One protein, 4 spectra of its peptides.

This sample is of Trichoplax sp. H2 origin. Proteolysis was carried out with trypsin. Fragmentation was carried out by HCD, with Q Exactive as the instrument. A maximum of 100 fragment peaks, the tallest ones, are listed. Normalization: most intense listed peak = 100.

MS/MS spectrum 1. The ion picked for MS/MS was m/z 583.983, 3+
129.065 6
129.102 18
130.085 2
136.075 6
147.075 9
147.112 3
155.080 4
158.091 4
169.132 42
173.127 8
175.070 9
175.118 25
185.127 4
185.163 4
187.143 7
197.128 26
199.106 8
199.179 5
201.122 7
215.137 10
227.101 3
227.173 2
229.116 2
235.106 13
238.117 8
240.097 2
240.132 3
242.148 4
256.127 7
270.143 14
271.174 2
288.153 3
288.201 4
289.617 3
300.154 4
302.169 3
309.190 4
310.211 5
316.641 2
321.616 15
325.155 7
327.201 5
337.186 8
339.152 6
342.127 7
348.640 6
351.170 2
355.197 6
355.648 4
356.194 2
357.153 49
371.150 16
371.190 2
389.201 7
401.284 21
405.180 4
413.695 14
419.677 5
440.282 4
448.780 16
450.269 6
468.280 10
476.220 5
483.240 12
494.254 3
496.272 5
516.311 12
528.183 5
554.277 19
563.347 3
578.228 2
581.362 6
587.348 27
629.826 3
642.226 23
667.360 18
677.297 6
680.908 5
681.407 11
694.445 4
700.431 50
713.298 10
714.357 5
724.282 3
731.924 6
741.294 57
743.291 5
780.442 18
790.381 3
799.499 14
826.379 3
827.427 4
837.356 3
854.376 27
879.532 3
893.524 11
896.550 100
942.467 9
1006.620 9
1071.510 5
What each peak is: y1 175.118, y2 288.201, y3 401.284, y4 516.311, y5 587.348, y6 700.431, y7 799.499, y8 896.550, y8^2+ 448.780, b4 528.183, b5 642.226, b5^2+ 321.616, b6 741.294, b6^2+ 371.150, b7 854.376, b8^2+ 476.220, y1-NH3 158.091, y2-NH3 271.174, y8-NH3 879.532, b5-CH4SO 578.228, b6-CH4SO 677.297, b7-CH4SO 790.381, b7-NH3 837.356, a6 713.298, a7 826.379, int. PV-CO 169.132, int. LA 185.127, int. PV 197.128, int. IL-CO 199.179, int. DI-CO 201.122, int. IL 227.173, int. DI 229.116, int. LAD 300.154, int. VIP 310.211, int. NVI 327.201, int. PVLAD 496.272
Potential peptides:
  M[Oxidation]NEHNVIPVLADILR, probability 0.99

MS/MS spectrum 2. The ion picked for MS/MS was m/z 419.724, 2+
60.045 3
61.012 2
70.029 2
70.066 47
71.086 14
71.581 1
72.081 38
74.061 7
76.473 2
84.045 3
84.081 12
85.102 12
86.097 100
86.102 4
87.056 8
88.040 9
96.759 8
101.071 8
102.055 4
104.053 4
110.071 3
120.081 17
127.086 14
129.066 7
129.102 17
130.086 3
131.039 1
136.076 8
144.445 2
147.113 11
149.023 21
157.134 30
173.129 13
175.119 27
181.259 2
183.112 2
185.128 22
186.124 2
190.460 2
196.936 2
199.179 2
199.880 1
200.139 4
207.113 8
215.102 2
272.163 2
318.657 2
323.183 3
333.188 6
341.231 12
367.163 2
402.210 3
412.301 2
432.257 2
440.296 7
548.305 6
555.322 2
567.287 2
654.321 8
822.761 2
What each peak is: y1 175.119, y3 333.188, y5 567.287, y6 654.321, b2 185.128, b3 272.163, y4-H2O 402.210, y6-H2O^2+ 318.657, a2 157.134, Imm-S 60.045, Imm-L/I 86.097, Imm-F 120.081
Potential peptides:
  LASFSSAR, probability 0.90
Likely co-fragmented peptide: RALVDGPSTNVK (3+, m/z 419.57): y1 147.113, b3 341.231, b4 440.296, y5 548.305, b5 555.322

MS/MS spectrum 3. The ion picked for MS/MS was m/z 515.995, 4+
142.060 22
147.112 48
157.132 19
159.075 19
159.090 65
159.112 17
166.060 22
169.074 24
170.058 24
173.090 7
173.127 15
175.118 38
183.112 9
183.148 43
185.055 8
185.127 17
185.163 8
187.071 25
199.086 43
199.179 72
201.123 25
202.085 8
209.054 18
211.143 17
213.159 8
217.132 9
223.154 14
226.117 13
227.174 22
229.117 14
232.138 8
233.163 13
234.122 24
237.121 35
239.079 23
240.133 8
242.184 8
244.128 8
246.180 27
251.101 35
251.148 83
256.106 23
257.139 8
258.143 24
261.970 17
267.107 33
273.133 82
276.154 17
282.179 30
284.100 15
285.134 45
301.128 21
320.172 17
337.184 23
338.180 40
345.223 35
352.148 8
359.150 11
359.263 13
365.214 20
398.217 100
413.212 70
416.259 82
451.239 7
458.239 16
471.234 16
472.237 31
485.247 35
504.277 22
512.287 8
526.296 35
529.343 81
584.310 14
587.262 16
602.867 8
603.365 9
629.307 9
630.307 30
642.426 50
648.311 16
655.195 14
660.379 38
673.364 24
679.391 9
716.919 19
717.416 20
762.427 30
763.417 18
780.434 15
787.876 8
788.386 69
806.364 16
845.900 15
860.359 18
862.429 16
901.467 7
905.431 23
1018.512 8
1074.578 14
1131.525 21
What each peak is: y1 147.112, y2 276.154, y3 413.212, y4 526.296, y5 673.364, y5^2+ 337.184, y6 788.386, y7 901.467, y7^2+ 451.239, y9 1131.525, y10^2+ 630.307, y11^3+ 458.239, y13^2+ 787.876, b2 301.128, y2-H2O 258.143, b2-NH3 284.100, a2 273.133, int. FIH 398.217, int. DIKD 472.237, Imm-W 159.090
Potential peptides:
  NWADSDIKDDIDFIHEK, probability 0.99

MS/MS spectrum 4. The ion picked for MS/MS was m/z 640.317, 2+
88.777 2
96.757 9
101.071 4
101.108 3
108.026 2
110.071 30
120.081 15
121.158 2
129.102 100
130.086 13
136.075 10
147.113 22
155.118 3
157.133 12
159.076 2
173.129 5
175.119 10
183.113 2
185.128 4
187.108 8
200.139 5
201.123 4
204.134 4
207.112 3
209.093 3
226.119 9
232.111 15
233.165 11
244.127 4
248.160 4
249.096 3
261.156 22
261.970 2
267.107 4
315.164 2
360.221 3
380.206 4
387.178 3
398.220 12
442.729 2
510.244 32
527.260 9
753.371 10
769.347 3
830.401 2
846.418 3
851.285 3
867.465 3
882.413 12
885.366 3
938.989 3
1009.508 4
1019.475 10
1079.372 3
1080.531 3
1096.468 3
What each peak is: y1 147.113, y3 360.221, y6 753.371, y7 882.413, b2 261.156, b3 398.220, b4 527.260, b8 1019.475, b8^2+ 510.244, y1-H2O 129.102, y1-NH3 130.086, y2-NH3 244.127, b3-H2O 380.206, b6-H2O^2+ 387.178, a2 233.165, int. HE-H2O 249.096, int. HE 267.107, Imm-K 101.108, Imm-H 110.071, Imm-F 120.081, Imm-Y 136.075
Potential peptides:
  LFHEYTEVNK, probability 0.99

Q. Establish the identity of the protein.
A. V-type proton ATPase subunit H (TRIADDRAFT_36227, B3S152, Trichoplax adhaerens).

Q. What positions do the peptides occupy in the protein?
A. LFHEYTEVNK (92-101), LASFSSAR (131-138), MNEHNVIPVLADILR (225-239), NWADSDIKDDIDFIHEK (289-305).

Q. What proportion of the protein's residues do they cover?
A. 50 of 448 amino acid residues (11%).